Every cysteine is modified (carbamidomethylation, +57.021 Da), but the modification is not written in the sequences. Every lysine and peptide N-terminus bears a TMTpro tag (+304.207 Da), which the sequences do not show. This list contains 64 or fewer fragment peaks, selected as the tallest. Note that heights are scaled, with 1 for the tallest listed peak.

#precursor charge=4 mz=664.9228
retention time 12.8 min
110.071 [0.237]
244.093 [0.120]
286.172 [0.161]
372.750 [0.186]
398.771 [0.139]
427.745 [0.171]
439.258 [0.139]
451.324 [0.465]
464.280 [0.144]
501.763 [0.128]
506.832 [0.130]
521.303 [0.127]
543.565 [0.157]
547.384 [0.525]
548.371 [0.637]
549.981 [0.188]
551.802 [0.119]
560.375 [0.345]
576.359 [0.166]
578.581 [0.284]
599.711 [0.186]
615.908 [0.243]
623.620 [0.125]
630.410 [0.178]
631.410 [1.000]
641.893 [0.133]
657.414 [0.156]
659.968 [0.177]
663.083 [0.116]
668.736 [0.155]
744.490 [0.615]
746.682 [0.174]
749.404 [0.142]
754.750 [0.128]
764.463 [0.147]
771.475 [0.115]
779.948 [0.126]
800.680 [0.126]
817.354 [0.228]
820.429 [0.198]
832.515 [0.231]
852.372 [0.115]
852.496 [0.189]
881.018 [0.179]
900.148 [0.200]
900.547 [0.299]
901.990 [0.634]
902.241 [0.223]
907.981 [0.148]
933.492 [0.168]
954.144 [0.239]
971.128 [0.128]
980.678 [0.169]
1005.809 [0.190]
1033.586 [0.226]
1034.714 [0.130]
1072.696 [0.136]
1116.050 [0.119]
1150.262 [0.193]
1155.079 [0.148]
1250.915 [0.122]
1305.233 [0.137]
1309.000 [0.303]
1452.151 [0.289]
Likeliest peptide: LAAAILGGVDQIHIKPK, high
PTMs: only the fixed ones | Elemental formula: C104[13C]21H213N25[15N]6O30 | Monoisotopic mass: 2655.6621 Da | Precursor error: -0.0 ppm | Intensity explained: 33% | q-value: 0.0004 | Protein's organism: Homo sapiens
Marked peaks:
110.071 imm(H)
451.324 y1
547.384 y4(2+)
548.371 y2
560.375 b3
615.908 y5(2+)
631.410 b4
744.490 b5
900.547 y11(2+)
980.678 y3

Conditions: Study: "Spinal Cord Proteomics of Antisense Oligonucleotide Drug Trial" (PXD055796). Species: Homo sapiens. The sample: run type: fraction series; material: spinal cord tissue; extract: high-pH reversed-phase peptide fraction; fraction: 54. Proteolysis was carried out with trypsin. Data were collected with HCD fragmentation on Orbitrap Astral.